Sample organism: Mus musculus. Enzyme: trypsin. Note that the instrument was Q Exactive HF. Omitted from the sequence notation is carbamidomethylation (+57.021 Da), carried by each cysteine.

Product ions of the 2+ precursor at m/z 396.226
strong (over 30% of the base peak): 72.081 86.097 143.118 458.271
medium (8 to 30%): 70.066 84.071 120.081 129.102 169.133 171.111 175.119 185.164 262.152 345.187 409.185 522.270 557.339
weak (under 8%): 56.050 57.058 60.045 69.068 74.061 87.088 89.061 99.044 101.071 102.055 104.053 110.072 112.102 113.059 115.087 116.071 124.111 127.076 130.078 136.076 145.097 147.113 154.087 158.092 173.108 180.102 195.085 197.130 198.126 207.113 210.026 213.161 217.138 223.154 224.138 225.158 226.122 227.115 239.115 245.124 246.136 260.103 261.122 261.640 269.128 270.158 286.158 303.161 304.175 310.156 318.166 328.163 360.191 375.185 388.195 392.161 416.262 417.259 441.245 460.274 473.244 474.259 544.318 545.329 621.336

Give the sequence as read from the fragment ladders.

The neutral mass calculated from the precursor m/z 396.226 and charge 2+ is 790.437 Da.

Series: y; read from: C-terminus; start: water plus a proton (19.018):
y1 175.119: +156.101 = R
y2 262.152: +87.033 = S
y3 409.185: +147.033 = M(+15.99)
y4 522.270: +113.085 = L/I
y5 621.336: +99.066 = V
Difference between MH+ and the last y ion: 170.11 = possibly A + V, or G + L/I (order not shown)

Combined: (170.11 Da)VLM[Oxidation]SR. These steps give only the mass of each gap. Any L could be I.

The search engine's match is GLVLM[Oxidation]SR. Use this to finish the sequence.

GL weighs 170.106, for the gap of 170.11.
Whole peptide: calculated 790.437 Da, measured 790.437.

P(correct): 99%
What each peak is: 143.12 = a2, 86.10 = immonium L/I, 72.08 = immonium V, 458.27 = y4-CH4SO, 557.34 = y5-CH4SO, 171.11 = b2, 175.12 = y1, 345.19 = y3-CH4SO, 185.16 = int. LV-CO, 522.27 = y4, 409.19 = y3, 262.15 = y2, 245.12 = y2-NH3, 158.09 = y1-NH3, 213.16 = int. LV, 621.34 = y5, 104.05 = immonium M, 261.64 = y4++, 392.16 = y3-NH3, 60.05 = immonium S